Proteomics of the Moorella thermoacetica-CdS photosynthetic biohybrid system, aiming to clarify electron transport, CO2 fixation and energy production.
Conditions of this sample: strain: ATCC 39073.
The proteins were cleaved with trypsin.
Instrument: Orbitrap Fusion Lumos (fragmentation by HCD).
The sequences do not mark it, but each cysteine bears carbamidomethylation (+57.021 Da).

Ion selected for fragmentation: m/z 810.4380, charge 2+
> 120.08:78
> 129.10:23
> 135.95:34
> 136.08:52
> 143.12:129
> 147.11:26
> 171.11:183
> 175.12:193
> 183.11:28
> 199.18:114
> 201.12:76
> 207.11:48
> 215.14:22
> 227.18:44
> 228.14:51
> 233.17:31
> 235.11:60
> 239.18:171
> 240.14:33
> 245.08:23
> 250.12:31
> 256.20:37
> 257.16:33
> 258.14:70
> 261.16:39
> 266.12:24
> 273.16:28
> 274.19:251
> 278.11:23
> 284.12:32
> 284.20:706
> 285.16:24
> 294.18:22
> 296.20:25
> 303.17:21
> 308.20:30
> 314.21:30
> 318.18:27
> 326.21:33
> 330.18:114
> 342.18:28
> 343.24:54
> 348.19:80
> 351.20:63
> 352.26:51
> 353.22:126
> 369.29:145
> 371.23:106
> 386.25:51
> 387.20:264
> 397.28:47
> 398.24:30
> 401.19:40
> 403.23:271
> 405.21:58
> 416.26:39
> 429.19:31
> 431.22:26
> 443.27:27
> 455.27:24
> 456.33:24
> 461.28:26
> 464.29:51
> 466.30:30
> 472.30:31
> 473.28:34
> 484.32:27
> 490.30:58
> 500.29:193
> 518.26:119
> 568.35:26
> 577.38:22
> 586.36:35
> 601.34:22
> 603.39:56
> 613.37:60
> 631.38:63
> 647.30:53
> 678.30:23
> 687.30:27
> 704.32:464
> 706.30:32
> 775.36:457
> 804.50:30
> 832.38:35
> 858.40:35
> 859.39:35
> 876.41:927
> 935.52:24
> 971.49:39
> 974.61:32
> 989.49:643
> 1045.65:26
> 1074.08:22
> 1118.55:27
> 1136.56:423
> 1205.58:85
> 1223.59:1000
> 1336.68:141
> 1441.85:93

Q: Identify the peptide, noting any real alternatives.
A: LGLISFLTAGEDEVR
Probability: 0.99

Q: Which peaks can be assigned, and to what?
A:
- y1, 175.12
- y2, 274.19
- y3, 403.23
- y4, 518.26
- y5, 647.30
- y6, 704.32
- y7, 775.36
- y8, 876.41
- y9, 989.49
- y10, 1136.56
- y11, 1223.59
- y12, 1336.68
- b2, 171.11
- b3, 284.20
- b4, 397.28
- b6, 631.38
- y2-NH3, 257.16
- y6-NH3, 687.30
- y8-H2O, 858.40
- y8-NH3, 859.39
- y9-H2O, 971.49
- y10-H2O, 1118.55
- y11-H2O, 1205.58
- b5-H2O, 466.30
- b6-H2O, 613.37
- a2, 143.12
- a3, 256.20
- a4, 369.29
- a6, 603.39
- int. IS-H2O, 183.11
- int. LI-CO, 199.18
- int. IS, 201.12
- int. SF-CO, 207.11
- int. LT, 215.14
- int. LI, 227.18
- int. FL-CO, 233.17
- int. SF, 235.11
- int. ED, 245.08
- int. FL, 261.16
- int. LIS-H2O, 296.20
- int. LIS, 314.21
- int. ISF-H2O, 330.18
- int. ISF, 348.19
- int. GLIS, 371.23
- int. LISF, 461.28
- imm F, 120.08